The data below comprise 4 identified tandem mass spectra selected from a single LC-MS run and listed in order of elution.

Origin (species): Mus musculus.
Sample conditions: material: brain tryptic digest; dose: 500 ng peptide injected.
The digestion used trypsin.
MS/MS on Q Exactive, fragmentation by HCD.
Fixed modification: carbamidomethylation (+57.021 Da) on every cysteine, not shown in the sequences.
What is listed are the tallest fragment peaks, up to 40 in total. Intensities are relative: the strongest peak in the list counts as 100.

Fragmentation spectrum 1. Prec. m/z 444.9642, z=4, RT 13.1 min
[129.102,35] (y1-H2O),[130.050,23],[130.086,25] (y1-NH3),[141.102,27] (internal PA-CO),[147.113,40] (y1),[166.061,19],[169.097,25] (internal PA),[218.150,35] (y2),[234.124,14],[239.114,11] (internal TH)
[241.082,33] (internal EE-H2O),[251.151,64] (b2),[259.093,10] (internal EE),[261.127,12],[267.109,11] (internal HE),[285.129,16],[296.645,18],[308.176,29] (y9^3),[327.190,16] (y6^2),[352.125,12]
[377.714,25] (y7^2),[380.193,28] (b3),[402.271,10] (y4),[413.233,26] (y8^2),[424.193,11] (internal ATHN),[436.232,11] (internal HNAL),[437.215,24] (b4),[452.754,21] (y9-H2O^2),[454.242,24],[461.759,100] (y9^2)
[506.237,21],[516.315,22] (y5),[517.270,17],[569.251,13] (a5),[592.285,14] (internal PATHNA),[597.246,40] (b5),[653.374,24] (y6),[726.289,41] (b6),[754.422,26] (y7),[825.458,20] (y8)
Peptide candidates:
  IHEGCEEPATHNALAK, 99%
Chemical formula: C74H117N23O26S
Theoretical neutral mass: 1775.8261 Da
Intensity explained: 82%
Cleavages seen: 13 of 15
Residues whose order the peaks leave open: I1-H2, A13-L14

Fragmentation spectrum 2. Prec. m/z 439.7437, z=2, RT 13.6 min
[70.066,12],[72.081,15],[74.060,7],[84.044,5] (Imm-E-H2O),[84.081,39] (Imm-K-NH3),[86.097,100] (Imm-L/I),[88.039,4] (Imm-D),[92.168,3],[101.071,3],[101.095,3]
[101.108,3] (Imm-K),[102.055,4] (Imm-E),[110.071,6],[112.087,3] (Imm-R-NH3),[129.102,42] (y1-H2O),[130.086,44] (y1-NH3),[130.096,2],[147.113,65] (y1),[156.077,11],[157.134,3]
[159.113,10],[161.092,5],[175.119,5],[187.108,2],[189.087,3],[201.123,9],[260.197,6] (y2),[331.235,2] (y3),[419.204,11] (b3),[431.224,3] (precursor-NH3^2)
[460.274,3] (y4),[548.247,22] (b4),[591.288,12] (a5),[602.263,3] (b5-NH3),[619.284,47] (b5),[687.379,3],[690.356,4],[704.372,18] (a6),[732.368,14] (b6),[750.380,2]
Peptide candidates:
  RFDEAIK, 98%
Chemical formula: C39H63N11O12
Theoretical neutral mass: 877.4658 Da
Intensity explained: 81%
Cleavages seen: 4 of 6
Source protein: ATP-dependent 6-phosphofructokinase, muscle type (Pfkm, P47857)
Protein positions: 366-372
Taxon: Mus musculus
Residues whose order the peaks leave open: R1-D3

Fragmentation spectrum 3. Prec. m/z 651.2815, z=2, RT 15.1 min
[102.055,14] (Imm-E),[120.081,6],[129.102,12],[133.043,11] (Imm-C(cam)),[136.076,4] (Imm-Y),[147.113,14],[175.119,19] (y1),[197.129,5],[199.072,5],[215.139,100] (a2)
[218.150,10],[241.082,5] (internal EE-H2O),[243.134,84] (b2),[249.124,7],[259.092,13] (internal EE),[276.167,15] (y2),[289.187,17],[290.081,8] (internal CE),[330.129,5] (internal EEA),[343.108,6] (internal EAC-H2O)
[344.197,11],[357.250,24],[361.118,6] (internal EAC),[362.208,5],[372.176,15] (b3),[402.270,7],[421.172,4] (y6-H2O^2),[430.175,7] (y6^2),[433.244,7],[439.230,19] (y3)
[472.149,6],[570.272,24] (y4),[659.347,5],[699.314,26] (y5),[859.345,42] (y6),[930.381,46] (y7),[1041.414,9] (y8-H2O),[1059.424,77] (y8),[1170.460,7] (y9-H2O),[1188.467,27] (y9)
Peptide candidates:
  IEEACEMYTR, 99%
Chemical formula: C53H84N14O20S2
Theoretical neutral mass: 1300.5428 Da
Intensity explained: 81%
Cleavages seen: 9 of 9
Source protein: Beta-soluble NSF attachment protein (Napb, P28663)
Protein positions: 38-47
Taxon: Mus musculus
Residues whose order the peaks leave open: none

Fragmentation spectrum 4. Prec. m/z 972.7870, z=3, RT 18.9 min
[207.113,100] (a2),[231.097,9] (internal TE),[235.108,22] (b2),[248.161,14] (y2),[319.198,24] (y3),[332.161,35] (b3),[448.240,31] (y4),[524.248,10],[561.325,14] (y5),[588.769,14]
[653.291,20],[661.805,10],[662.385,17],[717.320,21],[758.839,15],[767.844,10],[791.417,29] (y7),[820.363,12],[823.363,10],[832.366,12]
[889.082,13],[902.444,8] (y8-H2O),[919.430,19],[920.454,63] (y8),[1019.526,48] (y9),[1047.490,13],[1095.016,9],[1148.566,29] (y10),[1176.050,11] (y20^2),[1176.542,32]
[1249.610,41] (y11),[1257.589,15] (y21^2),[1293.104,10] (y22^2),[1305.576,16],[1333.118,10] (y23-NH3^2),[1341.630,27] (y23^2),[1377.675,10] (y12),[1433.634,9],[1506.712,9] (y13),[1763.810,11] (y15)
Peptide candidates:
  SFPAYYTSHVQEEQTEVEETIEATK, 99%
Chemical formula: C128H190N30O48
Theoretical neutral mass: 2915.3349 Da
Intensity explained: 68%
Cleavages seen: 16 of 24
Source protein: Neurofilament light polypeptide (Nefl, P08551)
Protein positions: 439-463
Taxon: Mus musculus
Residues whose order the peaks leave open: S1-F2, Y6-V10, Q11-E12, E19-T20, T24-K25